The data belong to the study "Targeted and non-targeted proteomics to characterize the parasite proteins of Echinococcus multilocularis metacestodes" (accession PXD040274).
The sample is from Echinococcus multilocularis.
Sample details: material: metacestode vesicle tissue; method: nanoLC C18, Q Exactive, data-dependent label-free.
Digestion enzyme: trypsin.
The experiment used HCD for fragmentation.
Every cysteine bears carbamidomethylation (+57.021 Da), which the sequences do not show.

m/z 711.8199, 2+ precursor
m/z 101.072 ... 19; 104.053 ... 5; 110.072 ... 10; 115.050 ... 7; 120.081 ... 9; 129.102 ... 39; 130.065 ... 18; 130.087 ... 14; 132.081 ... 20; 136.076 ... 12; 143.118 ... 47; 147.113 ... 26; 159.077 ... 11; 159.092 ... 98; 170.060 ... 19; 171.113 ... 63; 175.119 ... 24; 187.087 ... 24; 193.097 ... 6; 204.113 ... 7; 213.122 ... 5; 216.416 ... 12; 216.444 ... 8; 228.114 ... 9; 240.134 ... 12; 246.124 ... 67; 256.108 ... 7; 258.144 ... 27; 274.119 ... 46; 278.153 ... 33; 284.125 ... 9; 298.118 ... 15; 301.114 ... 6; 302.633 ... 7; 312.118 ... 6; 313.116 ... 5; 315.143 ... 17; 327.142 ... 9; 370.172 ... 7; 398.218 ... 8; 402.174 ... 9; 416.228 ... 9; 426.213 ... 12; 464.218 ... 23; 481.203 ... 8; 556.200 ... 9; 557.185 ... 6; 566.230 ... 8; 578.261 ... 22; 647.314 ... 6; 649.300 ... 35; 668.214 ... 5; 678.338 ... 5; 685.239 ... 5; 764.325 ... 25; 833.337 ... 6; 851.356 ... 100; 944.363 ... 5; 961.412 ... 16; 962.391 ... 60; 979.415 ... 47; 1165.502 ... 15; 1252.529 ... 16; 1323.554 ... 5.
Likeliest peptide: VASWQSDANGEMK - 99%
PTMs: none
Intensity explained: 74%
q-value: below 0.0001
From protein: Expressed conserved protein (EmuJ_000573000, A0A068Y567)
Position in protein: 800-812
Taxon: Echinococcus multilocularis
Measured neutral mass: 1421.625 Da
Peaks accounted for: 101.072 Imm-Q | 104.053 Imm-M | 129.102 y1-H2O | 130.087 y1-NH3 | 143.118 a2 | 147.113 y1 | 159.077 internal AS | 159.092 Imm-W | 171.113 b2 | 240.134 b3-H2O | 246.124 internal SW-CO | 256.108 internal SW-H2O | 258.144 b3 | 274.119 internal SW | 278.153 y2 | 301.114 internal DAN | 315.143 internal WQ | 402.174 internal SWQ | 426.213 b4-H2O | 464.218 y4 | 481.203 y9-H2O++ | 578.261 y5 | 649.300 y6 | 764.325 y7 | 851.356 y8 | 961.412 y9-H2O | 962.391 y9-NH3 | 979.415 y9 | 1165.502 y10 | 1252.529 y11 | 1323.554 y12